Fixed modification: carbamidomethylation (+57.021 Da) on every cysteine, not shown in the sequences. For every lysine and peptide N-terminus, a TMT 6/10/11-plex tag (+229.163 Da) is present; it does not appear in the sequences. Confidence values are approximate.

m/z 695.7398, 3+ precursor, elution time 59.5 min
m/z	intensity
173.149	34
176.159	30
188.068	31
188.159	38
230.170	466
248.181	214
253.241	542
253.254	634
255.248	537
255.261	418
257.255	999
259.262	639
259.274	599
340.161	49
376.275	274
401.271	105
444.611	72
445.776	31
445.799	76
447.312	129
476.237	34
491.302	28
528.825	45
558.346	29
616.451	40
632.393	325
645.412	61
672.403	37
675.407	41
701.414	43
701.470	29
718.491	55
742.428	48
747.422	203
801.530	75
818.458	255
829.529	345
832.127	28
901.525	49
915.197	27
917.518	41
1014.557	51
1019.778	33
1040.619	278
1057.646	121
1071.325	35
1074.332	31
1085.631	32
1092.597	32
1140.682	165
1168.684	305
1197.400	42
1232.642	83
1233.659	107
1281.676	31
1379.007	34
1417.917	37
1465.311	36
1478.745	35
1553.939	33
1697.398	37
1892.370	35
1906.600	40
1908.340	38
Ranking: {"GKGQPNQVAN[Deamidated]GQAK": "99%"}
Modified residues: deamidation on N10
Molecular formula: C81[13C]12H156N23[15N]3O27
Monoisotopic mass: 2084.1947 Da
Precursor mass error: +1.4 ppm
Matched intensity: 32%
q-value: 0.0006
Protein: YTH domain-containing family protein (MGAL_10B069237, A0A8B6H3F8)
Position in protein: 9-22
Organism: Mytilus galloprovincialis
Measured neutral mass: 2084.198 Da
Order not fixed by the main ion series: G1-G3, P5-N6, G11-Q12
What each peak is: intact tag at 230.17; internal QPN at 340.16; y1+ at 376.28; y2+ at 447.31; y3-NH3+ at 558.35; a2+ at 616.45; y4+ at 632.39; b3+ at 701.47; y5+ at 747.42; a4+ at 801.53; y6+ at 818.46; b4+ at 829.53; y7+ at 917.52; b6+ at 1040.62; a7+ at 1140.68; b7+ at 1168.68

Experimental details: The material is from Mytilus galloprovincialis. The study tests how two cryoprotectants, dimethyl sulfoxide and ethylene glycol, affect Mediterranean mussel oocytes, either alone with flash freezing or followed by monitored slow freezing, against seawater controls. Oocytes from four females were split into five treatments. The 20 samples were TMT-labelled and pooled, so each run holds a mix of conditions. Sample conditions: material: oocytes; multiplexed conditions: seawater control, DMSO 1.5 M, ethylene glycol 1.5 M, each cryoprotectant with flash freezing or monitored slow freezing; fraction: 5. The enzyme used for digestion was trypsin. The mass spectrometer was LTQ Orbitrap Elite.